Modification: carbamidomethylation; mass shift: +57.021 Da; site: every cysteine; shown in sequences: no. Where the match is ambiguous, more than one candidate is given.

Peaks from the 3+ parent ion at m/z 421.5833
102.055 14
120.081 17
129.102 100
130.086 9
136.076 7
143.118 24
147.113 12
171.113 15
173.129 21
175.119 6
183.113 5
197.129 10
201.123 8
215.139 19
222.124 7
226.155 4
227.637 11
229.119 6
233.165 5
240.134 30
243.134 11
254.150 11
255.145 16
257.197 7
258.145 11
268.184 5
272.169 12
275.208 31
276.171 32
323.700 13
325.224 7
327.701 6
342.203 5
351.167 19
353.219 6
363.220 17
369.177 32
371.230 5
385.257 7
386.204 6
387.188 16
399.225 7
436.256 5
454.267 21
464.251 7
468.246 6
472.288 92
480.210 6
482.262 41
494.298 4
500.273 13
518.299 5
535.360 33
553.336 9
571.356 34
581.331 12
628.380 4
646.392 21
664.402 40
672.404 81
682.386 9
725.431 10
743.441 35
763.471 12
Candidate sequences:
1) EKEIVELFKK - 0.99
Modifications: none
Formula: C59H99N13O17
Precursor error: -0.1 ppm
Share of listed intensity explained: 43%
Precursor neutral mass: 1261.728 Da
Order not shown by the fragments: E1-K2, L7-F8
Peak assignments:
147.113	y1
275.208	y2
535.360	y4
268.184	y4++
664.402	y5
763.471	y6
258.145	b2
387.188	b3
500.273	b4
129.102	y1-H2O
130.086	y1-NH3
257.197	y2-H2O
646.392	y5-H2O
323.700	y5-H2O++
494.298	y8-H2O++
240.134	b2-H2O
369.177	b3-H2O
482.262	b4-H2O
581.331	b5-H2O
102.055	a1
342.203	internal EIV
518.299	internal ELFK
120.081	immonium F
Apparently also in the isolation window: VATVSLPR, 2+, precursor 421.76. Ions: b2 171.113, y1 175.119, b4 371.230, y3 385.257, y4 472.288, y5 571.356, y6 672.404, y7 743.441

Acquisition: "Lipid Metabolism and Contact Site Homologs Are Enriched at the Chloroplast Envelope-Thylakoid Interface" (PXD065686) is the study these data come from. The biological material was derived from Lathyrus oleraceus. Experimental condition: material: chloroplast membrane fraction; extract: sucrose gradient membrane fraction, in-gel tryptic digest. The peptides come from proteins digested with trypsin. Acquired on Orbitrap Eclipse.